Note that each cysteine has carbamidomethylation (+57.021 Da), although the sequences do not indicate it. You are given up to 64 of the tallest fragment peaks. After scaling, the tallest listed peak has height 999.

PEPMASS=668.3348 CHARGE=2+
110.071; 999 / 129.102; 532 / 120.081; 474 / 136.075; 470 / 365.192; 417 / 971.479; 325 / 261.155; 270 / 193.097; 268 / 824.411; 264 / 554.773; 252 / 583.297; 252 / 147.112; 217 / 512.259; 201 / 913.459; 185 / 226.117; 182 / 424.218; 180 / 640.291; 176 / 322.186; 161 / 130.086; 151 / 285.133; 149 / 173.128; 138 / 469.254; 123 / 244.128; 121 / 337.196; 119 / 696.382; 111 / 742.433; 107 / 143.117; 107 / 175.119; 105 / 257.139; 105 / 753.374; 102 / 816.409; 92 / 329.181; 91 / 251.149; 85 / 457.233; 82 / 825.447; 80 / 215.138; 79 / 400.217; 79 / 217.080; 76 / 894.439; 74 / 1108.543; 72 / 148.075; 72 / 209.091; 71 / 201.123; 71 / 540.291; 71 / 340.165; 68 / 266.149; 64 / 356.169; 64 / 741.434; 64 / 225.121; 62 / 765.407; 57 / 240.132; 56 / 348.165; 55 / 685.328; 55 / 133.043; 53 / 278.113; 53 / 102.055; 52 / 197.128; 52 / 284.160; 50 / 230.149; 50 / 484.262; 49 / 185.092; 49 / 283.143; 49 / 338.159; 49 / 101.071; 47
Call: (carb)-ALHFAISEYNK [good]
Calculated monoisotopic mass: 1334.6619 Da
Error: -5.1 ppm
Intensity explained: 72%
Marked peaks:
147.112: y1
261.155: y2
424.218: y3
640.291: y5
753.374: y6
824.411: y7
971.479: y8
1108.543: y9
554.773: y9^2
365.192: b3
512.259: b4
583.297: b5
696.382: b6
129.102: y1-18
130.086: y1-17
244.128: y2-17
283.143: b5-18^2
765.407: b7-18
894.439: b8-18
337.196: a3
484.262: a4
173.128: internal-IS-28
201.123: internal-IS
217.080: internal-SE
251.149: internal-LH
257.139: internal-HF-28
278.113: internal-YN
285.133: internal-HF
356.169: internal-HFA
469.254: internal-LHFA
102.055: imm E
110.071: imm H
120.081: imm F
136.075: imm Y

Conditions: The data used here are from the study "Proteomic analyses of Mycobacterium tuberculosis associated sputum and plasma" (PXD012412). The study covers Mycobacterium tuberculosis and Homo sapiens. Experimental condition: extract: FASP tryptic digest. Digestion protease: trypsin. Acquired on Q Exactive with HCD.